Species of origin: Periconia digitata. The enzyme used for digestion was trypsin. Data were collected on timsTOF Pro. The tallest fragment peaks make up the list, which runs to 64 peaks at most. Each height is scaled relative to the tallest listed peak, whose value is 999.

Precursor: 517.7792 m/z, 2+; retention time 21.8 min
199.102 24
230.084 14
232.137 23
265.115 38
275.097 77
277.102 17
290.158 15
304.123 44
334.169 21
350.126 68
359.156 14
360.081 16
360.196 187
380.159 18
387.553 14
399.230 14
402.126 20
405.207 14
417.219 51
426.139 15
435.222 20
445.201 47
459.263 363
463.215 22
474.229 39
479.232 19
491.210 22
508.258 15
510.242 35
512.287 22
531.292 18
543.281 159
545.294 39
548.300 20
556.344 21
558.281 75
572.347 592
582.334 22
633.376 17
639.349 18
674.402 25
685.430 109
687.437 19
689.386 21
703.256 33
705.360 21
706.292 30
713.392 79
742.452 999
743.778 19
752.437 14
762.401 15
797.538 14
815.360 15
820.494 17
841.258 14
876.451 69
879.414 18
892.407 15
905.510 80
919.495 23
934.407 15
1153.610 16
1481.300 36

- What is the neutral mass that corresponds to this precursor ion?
  It is 1033.544 Da, since (m/z − 1.00728) × 2 gives that value.

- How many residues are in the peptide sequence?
  It has 9 residues.

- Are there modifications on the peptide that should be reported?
  No.

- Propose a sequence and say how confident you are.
  EYGLIVQGR
Posterior probability: 0.99

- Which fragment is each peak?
  232.137 → y(2)+
360.196 → y(3)+
459.263 → y(4)+
572.347 → y(5)+
685.430 → y(6)+
742.452 → y(7)+
905.510 → y(8)+
463.215 → b(4)+
275.097 → b(2)-H2O+
445.201 → b(4)-H2O+
265.115 → a(2)+
435.222 → a(4)+